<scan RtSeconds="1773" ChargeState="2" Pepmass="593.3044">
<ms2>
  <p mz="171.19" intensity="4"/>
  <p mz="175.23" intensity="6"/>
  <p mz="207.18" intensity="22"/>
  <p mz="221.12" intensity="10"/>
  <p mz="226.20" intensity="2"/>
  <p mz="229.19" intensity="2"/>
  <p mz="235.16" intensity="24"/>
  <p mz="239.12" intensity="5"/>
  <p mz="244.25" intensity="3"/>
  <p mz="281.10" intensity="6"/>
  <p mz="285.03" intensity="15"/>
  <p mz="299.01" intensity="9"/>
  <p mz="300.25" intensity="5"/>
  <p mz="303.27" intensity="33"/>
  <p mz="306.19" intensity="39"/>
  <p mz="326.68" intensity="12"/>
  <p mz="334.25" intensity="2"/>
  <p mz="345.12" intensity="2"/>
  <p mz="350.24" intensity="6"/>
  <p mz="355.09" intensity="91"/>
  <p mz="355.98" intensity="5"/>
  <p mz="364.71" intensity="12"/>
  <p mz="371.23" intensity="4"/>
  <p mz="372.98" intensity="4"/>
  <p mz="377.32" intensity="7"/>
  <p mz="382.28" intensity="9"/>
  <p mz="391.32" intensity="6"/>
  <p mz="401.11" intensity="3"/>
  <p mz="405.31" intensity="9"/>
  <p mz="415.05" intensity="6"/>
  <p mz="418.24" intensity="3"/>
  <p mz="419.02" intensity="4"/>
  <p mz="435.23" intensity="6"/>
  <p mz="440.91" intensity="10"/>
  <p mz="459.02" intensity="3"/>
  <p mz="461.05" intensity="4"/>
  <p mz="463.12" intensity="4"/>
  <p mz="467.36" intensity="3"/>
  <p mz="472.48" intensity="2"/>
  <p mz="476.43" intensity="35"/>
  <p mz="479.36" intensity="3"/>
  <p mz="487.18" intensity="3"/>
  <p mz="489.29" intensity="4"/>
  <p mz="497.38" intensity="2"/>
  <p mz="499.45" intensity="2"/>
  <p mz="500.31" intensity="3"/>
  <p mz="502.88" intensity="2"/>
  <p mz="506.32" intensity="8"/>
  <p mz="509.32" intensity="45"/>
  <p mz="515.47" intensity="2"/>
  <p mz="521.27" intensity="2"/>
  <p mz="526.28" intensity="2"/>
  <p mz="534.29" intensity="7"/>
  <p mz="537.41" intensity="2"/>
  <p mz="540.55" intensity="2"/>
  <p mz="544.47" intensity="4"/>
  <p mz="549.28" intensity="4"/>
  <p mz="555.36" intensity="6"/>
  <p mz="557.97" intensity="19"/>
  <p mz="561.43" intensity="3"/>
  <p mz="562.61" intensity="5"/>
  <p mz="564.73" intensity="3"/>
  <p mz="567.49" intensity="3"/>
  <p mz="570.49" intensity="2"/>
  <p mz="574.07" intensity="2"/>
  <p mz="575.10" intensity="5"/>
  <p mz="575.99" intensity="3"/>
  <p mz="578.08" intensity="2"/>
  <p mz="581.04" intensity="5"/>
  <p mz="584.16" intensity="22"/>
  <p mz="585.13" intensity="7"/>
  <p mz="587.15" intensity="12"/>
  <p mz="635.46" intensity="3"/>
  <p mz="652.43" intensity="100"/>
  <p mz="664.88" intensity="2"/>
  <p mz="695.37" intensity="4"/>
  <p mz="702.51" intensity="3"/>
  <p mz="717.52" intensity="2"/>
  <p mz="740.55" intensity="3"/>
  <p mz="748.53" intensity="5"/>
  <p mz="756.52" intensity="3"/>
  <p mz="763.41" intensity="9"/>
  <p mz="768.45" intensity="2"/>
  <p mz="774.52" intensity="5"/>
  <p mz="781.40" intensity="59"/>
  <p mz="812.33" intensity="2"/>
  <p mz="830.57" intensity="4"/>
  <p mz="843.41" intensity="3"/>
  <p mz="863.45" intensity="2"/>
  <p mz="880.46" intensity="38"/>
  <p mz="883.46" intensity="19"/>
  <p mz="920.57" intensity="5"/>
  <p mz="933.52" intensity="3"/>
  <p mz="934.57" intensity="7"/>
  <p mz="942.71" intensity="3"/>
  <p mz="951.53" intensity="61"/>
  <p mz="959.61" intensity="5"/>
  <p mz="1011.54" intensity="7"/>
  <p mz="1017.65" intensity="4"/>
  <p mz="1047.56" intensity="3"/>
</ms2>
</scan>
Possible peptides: {"AYAVEPHDKR": 0.99}
Error: +0.4 ppm
Explained intensity: 58%
Cleavages seen: 9 of 9
From protein: Troponin I, cardiac muscle (TNNI3, A0ABM5EI20)
Taxon: Pogona vitticeps
Interpreted peaks: 175.23 y1, 207.18 a2, 235.16 b2, 303.27 y2, 306.19 b3, 326.68 y5 2+, 377.32 a4, 382.28 y6-H2O 2+, 405.31 b4, 418.24 y3, 440.91 y7 2+, 476.43 y8 2+, 506.32 a5 or b9 2+, 534.29 b5, 555.36 y4, 557.97 y9 2+, 584.16 precursor-H2O 2+, 652.43 y5, 763.41 y6-H2O, 768.45 b7, 781.40 y6, 863.45 y7-NH3, 880.46 y7, 883.46 b8, 933.52 y8-H2O, 934.57 y8-NH3, 951.53 y8, 1011.54 b9

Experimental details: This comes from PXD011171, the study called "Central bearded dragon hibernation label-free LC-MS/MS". The sample was taken from Pogona vitticeps. The peptides result from digestion with trypsin. Acquisition was done on Orbitrap Fusion Lumos. Fragments were measured at unit resolution, so match them within 0.5 m/z.